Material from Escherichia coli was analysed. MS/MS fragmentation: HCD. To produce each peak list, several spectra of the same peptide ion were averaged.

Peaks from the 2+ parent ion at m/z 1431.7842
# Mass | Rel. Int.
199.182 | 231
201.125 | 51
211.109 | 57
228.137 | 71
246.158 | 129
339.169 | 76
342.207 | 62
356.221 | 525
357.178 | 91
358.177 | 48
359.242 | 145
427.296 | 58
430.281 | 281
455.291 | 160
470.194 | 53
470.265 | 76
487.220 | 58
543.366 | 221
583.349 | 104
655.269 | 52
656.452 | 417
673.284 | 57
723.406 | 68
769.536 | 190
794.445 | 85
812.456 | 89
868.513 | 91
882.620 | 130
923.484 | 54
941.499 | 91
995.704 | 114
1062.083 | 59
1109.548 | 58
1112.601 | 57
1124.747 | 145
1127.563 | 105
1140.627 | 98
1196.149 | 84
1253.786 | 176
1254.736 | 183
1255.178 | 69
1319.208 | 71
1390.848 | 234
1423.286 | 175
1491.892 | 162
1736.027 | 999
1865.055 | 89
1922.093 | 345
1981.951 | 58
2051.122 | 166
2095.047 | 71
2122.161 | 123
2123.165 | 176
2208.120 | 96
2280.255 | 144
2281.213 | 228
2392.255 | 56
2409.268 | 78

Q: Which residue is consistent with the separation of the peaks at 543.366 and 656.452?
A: Peak-to-peak difference 113.086; matches leucine or isoleucine (L/I), residue mass 113.084.

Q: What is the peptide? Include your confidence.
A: IIEVQGTAEGEPFTHEELLILLALAR (near certain)

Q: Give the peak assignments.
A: y2 = 246.16, y3 = 359.24, y4 = 430.28, y5 = 543.37, y6 = 656.45, y7 = 769.54, y8 = 882.62, y9 = 995.70, y10 = 1124.75, y11 = 1253.79, y12 = 1390.85, y13 = 1491.89, y15 = 1736.03, y15 2+ = 868.51, y16 = 1865.06, y17 = 1922.09, y18 = 2051.12, y19 = 2122.16, y21 = 2280.26, y21 2+ = 1140.63, b3 = 356.22, b4 = 455.29, b5 = 583.35, b8 = 812.46, b9 = 941.50, b11 = 1127.56, y22-NH3 2+ = 1196.15, b7-H2O = 723.41, b8-H2O = 794.45, b9-H2O = 923.48, b11-H2O = 1109.55, a2 = 199.18, a4 = 427.30, prec-NH3 2+ = 1423.29, internal VQ = 228.14, internal EVQ-H2O = 339.17, internal IEV = 342.21, internal EVQ = 357.18, internal QGTA = 358.18, internal IEVQ = 470.27, y19 M+1 = 2123.17

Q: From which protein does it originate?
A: Truncated inactive ribonuclease PH (rph, P0CG19), residues 197 to 222.